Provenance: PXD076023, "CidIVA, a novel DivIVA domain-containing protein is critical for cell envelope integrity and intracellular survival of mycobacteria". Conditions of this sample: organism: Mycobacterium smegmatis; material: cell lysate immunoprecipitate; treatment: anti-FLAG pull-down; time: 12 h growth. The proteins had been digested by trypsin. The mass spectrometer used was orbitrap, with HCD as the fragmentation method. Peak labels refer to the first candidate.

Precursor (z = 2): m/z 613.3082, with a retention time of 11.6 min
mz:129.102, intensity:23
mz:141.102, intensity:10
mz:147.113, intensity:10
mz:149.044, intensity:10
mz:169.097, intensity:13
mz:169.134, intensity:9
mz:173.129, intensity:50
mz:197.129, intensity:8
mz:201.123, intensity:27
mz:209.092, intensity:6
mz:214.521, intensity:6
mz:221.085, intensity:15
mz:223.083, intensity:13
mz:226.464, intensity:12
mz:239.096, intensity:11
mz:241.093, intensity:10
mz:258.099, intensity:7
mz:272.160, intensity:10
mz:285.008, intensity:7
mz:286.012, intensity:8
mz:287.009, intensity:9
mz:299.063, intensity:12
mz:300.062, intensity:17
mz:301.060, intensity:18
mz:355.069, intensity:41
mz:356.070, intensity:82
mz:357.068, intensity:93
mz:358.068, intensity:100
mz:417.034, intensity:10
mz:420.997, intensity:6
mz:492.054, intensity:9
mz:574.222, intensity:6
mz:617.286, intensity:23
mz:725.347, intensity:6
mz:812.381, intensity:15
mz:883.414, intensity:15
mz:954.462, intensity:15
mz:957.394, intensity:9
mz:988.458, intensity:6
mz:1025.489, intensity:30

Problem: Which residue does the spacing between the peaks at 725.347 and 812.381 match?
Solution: A difference of 87.034 is observed; it matches serine (S), residue mass 87.032.

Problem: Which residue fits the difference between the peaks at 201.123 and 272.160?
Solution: Gap: 71.037 | Match: alanine (A) | Residue mass: 71.037

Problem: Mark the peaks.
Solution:
* 147.113 = y1 +K
* 725.347 = y7
* 812.381 = y8 +S
* 883.414 = y9 +A
* 954.462 = y10 +A
* 1025.489 = y11 +A
* 201.123 = b2 +TV
* 272.160 = b3 +A
* 129.102 = y1-H2O
* 173.129 = a2

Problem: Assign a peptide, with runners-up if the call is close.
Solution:
- TVAAASMTTSGTK [near certain, 99%]

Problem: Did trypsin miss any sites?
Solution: None present.

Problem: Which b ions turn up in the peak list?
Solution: b2 and b3.

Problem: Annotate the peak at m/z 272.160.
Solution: Peak at m/z 272.160, assigned b3: the first 3 residues (TVA), charge 1+.